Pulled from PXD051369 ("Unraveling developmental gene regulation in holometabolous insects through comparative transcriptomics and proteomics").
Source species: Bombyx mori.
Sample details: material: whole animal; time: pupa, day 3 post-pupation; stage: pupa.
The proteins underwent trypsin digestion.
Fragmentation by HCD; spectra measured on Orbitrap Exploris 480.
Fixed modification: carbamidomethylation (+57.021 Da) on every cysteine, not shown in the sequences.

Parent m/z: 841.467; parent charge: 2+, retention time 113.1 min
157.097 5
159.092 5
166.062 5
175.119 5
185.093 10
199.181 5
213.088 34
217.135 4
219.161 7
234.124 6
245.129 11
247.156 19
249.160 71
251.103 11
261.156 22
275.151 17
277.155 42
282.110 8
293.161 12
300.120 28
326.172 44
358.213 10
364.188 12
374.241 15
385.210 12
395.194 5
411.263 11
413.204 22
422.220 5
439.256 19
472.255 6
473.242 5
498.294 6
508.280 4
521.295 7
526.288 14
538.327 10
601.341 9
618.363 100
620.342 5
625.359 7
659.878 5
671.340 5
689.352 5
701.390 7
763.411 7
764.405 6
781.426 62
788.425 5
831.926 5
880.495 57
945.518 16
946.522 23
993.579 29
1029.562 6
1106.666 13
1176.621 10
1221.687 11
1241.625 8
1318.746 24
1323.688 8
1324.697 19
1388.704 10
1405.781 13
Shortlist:
#1 IYSPDLIVYPFLNK - 0.99
Mods: none
Formula: C83H124N16O21
Theoretical neutral mass: 1680.9127 Da
Intensity explained: 72%
Bonds covered: 10 of 13
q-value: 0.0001
Organism: Bombyx mori
Measured neutral mass: 1680.919 Da
Residues whose order the peaks leave open: I1-Y2, P10-F11, N13-K14
Annotated peaks: 618.36 is y5+; 249.16 is a2+; 781.43 is y6+; 880.50 is y7+; 326.17 is int(PDL); 277.16 is b2+; 213.09 is int(PD); 993.58 is y8+; 300.12 is int(SPD); 1318.75 is y11+; 261.16 is y2+; 413.20 is int(SPDL); 439.26 is int(PDLI); 374.24 is y3+; 1405.78 is y12+; 1106.67 is y9+; 364.19 is b3+; 1221.69 is y10+; 245.13 is int(PF); 251.10 is int(YS); 538.33 is int(PDLIV); 185.09 is int(SP); 358.21 is int(PFL); 601.34 is y5-NH3+; 282.11 is int(SPD-H2O); 701.39 is int(PDLIVY); 764.41 is y6-NH3+; 472.26 is int(PFLN); 689.35 is b6+; 157.10 is int(SP-CO); 659.88 is y11++; 671.34 is b6-H2O+; 217.14 is int(PF-CO)